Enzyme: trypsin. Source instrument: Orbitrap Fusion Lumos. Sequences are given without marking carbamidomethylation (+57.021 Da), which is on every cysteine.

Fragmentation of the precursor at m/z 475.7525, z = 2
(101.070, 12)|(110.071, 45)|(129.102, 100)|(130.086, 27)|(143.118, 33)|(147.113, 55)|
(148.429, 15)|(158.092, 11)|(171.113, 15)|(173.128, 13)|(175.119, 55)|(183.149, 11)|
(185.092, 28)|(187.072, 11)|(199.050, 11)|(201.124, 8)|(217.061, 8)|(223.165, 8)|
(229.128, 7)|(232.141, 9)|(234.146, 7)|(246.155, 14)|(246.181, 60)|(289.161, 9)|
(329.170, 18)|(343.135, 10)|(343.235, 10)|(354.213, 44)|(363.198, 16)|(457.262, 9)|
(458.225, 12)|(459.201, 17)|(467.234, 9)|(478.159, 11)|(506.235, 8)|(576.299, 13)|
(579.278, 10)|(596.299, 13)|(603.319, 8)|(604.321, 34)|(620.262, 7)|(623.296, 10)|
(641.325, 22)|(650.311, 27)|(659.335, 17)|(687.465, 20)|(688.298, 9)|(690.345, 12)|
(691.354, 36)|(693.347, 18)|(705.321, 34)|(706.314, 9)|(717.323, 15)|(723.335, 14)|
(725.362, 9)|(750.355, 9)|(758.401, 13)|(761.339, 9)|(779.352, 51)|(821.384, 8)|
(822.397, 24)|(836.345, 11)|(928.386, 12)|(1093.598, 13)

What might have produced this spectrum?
{"KVM[+15.9949]SQDVK": "99%"}

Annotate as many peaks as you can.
{"101.070": "imm Q", "129.102": "y1-H2O", "130.086": "y1-NH3", "147.113": "y1", "246.181": "y2", "467.234": "prec-NH3++", "478.159": "internal M[+15.9949]SQD", "576.299": "y5", "641.325": "b6-CH4SO", "659.335": "y6-CH4SO", "688.298": "b6-NH3", "705.321": "b6", "706.314": "y6-NH3", "723.335": "y6", "758.401": "y7-CH4SO", "822.397": "y7"}

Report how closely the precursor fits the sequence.
Theoretical m/z 475.7524; mass error +0.2 ppm.

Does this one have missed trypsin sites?
1 missed: after K1.

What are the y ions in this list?
y1, y2, y5, y6 and y7.